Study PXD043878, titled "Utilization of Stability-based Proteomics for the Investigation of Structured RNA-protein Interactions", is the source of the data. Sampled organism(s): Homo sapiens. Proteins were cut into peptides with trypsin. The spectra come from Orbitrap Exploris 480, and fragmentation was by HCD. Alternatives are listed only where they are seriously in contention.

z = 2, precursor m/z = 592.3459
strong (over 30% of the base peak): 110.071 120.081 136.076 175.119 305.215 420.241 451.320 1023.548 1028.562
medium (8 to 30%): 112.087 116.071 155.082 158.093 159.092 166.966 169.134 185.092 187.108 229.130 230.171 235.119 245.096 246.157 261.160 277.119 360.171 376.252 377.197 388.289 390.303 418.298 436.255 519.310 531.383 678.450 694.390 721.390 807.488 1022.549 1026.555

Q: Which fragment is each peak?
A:
112.09	Imm-R-NH3
120.08	Imm-F
158.09	y1-NH3+
175.12	y1+
229.13	y2-NH3+
246.16	y2+
305.22	intact tag
360.17	y3-NH3+
377.20	y3+
390.30	a1+
418.30	b1+
531.38	b2+
678.45	b3+
807.49	b4+

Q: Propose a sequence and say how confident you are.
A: (+304.21)-LLFEMAR
Confidence: very strong, 99%

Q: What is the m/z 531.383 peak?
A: For m/z 531.383, the assignment is b2+: the first 2 residues (LL), charge 1+.

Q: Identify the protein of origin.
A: Katanin p60 ATPase-containing subunit A-like 1 (KATNAL1, Q9BW62), residues 291 to 297; the same sequence is also encoded elsewhere (other genes: 1).

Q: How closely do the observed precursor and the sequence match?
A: m/z calculated: 592.3451. Resulting error: +1.4 ppm.

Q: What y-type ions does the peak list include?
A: y1, y2 and y3.